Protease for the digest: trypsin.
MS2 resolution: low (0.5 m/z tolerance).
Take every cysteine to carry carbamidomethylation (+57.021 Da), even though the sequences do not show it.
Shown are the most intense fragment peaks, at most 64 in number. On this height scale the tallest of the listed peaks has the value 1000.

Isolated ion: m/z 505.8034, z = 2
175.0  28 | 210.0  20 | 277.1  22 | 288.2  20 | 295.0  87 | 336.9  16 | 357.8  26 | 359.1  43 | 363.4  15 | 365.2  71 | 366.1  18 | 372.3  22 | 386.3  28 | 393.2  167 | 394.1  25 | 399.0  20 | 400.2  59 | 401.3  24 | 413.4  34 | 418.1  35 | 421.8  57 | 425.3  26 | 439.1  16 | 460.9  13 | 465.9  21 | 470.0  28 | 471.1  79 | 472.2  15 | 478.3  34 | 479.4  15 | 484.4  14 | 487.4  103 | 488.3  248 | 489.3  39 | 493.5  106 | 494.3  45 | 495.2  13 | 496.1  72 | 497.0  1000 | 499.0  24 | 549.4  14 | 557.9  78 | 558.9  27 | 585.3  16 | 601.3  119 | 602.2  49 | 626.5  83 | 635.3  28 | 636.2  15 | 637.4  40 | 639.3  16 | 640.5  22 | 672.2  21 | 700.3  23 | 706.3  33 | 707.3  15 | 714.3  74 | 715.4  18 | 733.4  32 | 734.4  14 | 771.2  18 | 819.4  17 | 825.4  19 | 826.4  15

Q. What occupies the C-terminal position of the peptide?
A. Arginine (R).

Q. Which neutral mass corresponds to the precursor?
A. M = (m/z − 1.00728) × 2 = 1009.592 Da.

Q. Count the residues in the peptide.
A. 9 residues long.

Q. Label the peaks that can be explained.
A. 175.0 (y1+), 359.1 (y3+), 488.3 (y4+), 601.3 (y5+), 714.3 (y6+), 471.1 (y4-NH3+), 635.3 (b6-NH3+), 706.3 (b7-NH3+), 393.2 (b4-NH3+ or y7++), 497.0 (prec-H2O++), 472.2 (y4-NH3+ M+1), 489.3 (y4+ M+1), 602.2 (y5+ M+1), 636.2 (b6-NH3+ M+1), 707.3 (b7-NH3+ M+1), 715.4 (y6+ M+1)

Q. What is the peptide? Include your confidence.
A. QPALLEALR 0.99

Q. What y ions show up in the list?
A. y1, y3, y4, y5 and y6.

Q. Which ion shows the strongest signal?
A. m/z 497.0 is prec-H2O++: the whole peptide after loss of water.

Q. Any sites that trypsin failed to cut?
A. Missed sites: 0.